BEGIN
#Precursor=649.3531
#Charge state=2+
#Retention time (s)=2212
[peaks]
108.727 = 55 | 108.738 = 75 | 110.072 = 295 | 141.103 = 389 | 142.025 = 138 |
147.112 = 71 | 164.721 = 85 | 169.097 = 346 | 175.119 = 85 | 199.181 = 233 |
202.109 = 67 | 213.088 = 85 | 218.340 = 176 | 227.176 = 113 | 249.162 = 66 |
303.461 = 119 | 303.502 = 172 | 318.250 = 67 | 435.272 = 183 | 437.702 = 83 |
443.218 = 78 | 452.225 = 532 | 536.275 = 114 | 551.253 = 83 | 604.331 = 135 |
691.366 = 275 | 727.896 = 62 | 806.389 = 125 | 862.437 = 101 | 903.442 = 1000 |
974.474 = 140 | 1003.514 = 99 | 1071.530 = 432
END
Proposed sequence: LLPAPDSPSVSSK
Reliability: 99%
Modifications: none | Elemental formula: C57H96N14O20 | Calculated monoisotopic mass: 1296.6925 Da | Matched intensity: 67% | Species: Drosophila melanogaster | Measured neutral mass: 1296.692 Da | Residues the ladder does not order: P8-S12
Assigned peaks:
- 141.103: PA-CO internal
- 147.112: y(1)+
- 169.097: PA internal
- 199.181: a(2)+
- 213.088: PD internal
- 227.176: b(2)+
- 443.218: y(9)-H2O++
- 452.225: y(9)++
- 536.275: y(11)++
- 604.331: y(6)+
- 691.366: y(7)+
- 806.389: y(8)+
- 903.442: y(9)+
- 974.474: y(10)+
- 1071.530: y(11)+

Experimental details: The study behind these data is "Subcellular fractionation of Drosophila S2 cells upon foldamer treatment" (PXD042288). The analysed material came from Drosophila melanogaster. The sample: material: cultured cells; medium: Schneider's Drosophila medium; time: 48 h. Proteins were digested with trypsin. For these measurements the instrument was Q Exactive HF and fragmentation was done by HCD.